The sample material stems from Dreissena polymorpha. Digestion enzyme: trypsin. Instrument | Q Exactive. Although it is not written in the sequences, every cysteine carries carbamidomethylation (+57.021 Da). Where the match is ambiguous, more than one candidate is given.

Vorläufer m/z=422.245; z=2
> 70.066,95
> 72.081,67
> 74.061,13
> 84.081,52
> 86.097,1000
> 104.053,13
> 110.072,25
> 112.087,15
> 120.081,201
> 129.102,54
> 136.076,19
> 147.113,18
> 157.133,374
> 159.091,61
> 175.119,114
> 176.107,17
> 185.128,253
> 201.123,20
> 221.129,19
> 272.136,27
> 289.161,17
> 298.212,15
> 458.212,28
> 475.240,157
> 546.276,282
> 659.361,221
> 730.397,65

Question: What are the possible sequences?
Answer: LALAWNR - 0.99

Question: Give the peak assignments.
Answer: [(86.097, "immonium L/I"), (112.087, "immonium R-NH3"), (157.133, "a2+"), (159.091, "immonium W"), (175.119, "y1+"), (185.128, "b2+"), (272.136, "y2-NH3+"), (289.161, "y2+"), (298.212, "b3+"), (458.212, "y3-NH3+"), (475.240, "y3+"), (546.276, "y4+"), (659.361, "y5+"), (730.397, "y6+")]

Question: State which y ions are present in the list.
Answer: y1, y2, y3, y4, y5 and y6.

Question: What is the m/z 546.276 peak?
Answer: That peak, m/z 546.276, is y4+: the last 4 residues (AWNR), charge 1+.

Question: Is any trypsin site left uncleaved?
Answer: None.

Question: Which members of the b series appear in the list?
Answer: b2 and b3.